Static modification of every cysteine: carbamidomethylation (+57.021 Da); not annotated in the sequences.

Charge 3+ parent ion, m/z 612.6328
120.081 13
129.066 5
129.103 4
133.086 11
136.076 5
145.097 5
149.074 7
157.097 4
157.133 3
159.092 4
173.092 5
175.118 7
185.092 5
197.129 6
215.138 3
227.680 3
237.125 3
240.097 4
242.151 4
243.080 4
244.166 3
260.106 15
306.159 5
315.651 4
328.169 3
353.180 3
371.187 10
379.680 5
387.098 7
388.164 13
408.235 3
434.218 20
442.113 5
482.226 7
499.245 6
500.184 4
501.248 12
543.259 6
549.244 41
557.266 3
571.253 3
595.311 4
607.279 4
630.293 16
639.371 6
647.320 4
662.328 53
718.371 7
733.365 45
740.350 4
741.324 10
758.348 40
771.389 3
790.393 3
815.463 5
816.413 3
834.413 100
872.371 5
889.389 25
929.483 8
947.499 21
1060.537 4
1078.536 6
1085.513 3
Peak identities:
  175.118 y(1) +R
  306.159 y(2) +M
  434.218 y(3) +Q
  549.244 y(4) +D
  662.328 y(5) +L
  733.365 y(6) +A
  834.413 y(7) +T
  947.499 y(8) +L
  1078.536 y(9) +M
  260.106 b(2) +MQ
  388.164 b(3) +Q
  501.248 b(4) +L
  630.293 b(5) +E
  758.348 b(6) +Q
  889.389 b(7) +M
  929.483 y(8)-H2O
  243.080 b(2)-NH3
  741.324 b(6)-NH3
  872.371 b(7)-NH3
  1085.513 b(9)-H2O
  145.097 int(TA-CO)
  173.092 int(TA)
  197.129 int(LT-H2O)
  215.138 int(LT)
  242.151 int(QL)
Best hit: MQQLEQMLTALDQMR
Probability: 0.99
Molecular formula: C75H130N22O25S3
Calculated mass: 1834.8740 Da
Mass error: +1.4 ppm
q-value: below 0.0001
From protein: Signal transducer and activator of transcription 3 (STAT3, P40763)
Measured neutral mass: 1834.877 Da
Order not shown by the fragments: M1-Q2

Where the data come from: Sample: Homo sapiens. Conditions of this sample: material: colon biopsy tissue; clinical group: severe ulcerative colitis; treatment: none (no infliximab history). Enzymatic digestion was performed using trypsin. Setup: Orbitrap Exploris 480, HCD.